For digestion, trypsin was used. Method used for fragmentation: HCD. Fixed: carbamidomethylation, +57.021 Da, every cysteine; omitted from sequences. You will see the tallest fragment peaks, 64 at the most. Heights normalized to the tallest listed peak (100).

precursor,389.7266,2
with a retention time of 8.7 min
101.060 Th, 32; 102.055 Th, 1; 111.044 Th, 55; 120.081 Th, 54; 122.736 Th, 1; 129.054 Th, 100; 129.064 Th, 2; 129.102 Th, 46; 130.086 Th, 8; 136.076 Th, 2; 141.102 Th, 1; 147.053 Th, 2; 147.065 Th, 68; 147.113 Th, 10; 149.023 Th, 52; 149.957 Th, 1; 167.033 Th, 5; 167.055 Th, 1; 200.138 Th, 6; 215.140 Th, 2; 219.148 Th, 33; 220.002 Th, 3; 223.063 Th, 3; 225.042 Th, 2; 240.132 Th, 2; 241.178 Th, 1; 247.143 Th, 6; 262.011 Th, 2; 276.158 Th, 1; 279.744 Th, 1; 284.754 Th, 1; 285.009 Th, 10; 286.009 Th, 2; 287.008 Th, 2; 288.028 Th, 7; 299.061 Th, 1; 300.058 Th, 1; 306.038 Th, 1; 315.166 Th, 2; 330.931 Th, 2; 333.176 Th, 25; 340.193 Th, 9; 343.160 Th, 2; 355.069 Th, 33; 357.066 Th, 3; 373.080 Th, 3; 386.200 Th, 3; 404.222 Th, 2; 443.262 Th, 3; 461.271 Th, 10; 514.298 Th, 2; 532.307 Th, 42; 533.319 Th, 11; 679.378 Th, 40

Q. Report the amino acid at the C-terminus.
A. Lysine, i.e. K.

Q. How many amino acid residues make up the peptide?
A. 7 residues long.

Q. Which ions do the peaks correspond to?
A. 147.113 y1, 276.158 y2, 333.176 y3, 461.271 y4, 532.307 y5, 679.378 y6, 340.193 y6++, 247.143 b2, 129.102 y1-H2O, 130.086 y1-NH3, 315.166 y3-H2O, 443.262 y4-H2O, 514.298 y5-H2O, 219.148 a2, 386.200 int(AKGE), 102.055 imm E, 120.081 imm F

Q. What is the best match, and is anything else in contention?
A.
  VFAKGEK (99%)

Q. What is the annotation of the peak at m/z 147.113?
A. m/z 147.113 is identified as y1, representing the last residue (K), charge 1+.

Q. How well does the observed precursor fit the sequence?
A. The mass error is +0.2 ppm, as the calculated m/z is 389.7265.

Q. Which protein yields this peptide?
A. Large ribosomal subunit protein uL1 (rplA, Q06797), residues 77 to 83.

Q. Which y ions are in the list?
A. y1, y2, y3, y4, y5 and y6.